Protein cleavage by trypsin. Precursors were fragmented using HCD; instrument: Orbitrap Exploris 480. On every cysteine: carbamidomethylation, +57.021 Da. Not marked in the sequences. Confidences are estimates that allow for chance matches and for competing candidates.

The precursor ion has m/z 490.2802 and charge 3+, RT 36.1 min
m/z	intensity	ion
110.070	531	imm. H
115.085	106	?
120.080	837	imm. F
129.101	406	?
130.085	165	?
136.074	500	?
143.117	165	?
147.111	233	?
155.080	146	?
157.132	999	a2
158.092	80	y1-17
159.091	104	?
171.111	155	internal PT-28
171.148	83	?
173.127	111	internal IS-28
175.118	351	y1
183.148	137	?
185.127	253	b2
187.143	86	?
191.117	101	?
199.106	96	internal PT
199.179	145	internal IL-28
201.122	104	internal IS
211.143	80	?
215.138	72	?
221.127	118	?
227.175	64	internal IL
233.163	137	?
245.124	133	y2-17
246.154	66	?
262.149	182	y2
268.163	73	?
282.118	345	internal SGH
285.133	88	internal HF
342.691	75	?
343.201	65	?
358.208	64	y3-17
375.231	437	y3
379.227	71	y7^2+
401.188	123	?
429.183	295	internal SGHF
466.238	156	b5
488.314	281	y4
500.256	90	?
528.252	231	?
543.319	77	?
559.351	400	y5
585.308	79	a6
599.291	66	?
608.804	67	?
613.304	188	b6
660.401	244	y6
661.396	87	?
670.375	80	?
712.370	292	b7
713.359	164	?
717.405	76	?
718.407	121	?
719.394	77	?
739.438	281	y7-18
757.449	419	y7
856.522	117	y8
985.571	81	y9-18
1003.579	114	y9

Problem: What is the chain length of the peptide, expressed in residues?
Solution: The peptide is 14 residues long.

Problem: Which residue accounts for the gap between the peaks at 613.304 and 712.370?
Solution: Taking the difference yields 99.066, in agreement with valine (V), residue mass 99.068.

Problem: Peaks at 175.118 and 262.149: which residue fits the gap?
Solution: Delta = 87.031; match: serine (S) (residue mass 87.032).

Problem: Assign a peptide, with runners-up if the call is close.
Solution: AISGHFVPTAILSR
Conf.: very high

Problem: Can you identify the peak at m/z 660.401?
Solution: For m/z 660.401, the assignment is y6: the last 6 residues (TAILSR), charge 1+.

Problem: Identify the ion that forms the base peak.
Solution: m/z 157.132 is assigned as a2, that is, the first 2 residues (AI), charge 1+, minus CO.

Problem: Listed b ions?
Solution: b2, b5, b6 and b7.

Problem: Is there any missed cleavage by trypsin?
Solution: Zero.